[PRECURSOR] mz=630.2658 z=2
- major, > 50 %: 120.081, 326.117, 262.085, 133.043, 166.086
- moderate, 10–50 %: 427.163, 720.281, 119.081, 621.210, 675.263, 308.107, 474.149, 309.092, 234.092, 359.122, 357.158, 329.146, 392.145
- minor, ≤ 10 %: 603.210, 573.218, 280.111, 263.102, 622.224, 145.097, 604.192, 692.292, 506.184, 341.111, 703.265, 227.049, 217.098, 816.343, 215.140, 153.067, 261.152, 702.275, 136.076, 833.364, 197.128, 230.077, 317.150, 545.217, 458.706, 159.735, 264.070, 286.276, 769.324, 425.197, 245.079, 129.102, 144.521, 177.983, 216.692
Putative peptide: FDENDVITC[+57.0215]F [99%]
Monoisotopic mass: 1258.5176 Da | Precursor mass error: -0.4 ppm | Backbone bonds with an ion: 8 of 9 | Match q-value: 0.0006 | Neutral mass: 1258.517 Da | Peptide ends: one end was not made by the enzyme | Residues the ladder does not order: F1-D2
Matched peaks: imm(F) = 120.081; imm(C(cam)) = 133.043; y1 = 166.086; int(IT-H2O) = 197.128; int(IT) = 215.140; int(ND) = 230.077; int(TC[+57.0215]-CO) = 234.092; int(TC[+57.0215]) = 262.085; b2 = 263.102; y2-H2O = 308.107; y2 = 326.117; int(NDV) = 329.146; b3 = 392.145; y3 = 427.163; int(DEND) = 474.149; b4 = 506.184; b5-H2O = 603.210; b5-NH3 = 604.192; b5 = 621.210; b6-H2O = 702.275; b6-NH3 = 703.265; b6 = 720.281; b7-NH3 = 816.343; b7 = 833.364

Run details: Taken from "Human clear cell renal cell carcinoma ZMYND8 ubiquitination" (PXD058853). The sample was sourced from Homo sapiens. Recorded for this sample: strain: HEK293T; material: cell lysate immunoprecipitate; genotype: overexpression of tagged ZMYND8, ubiquitin and SPOP. Digested with trypsin. Instrument: LTQ Orbitrap Elite. Processing: isotope clusters collapsed and converted to charge 1; other peaks left as measured.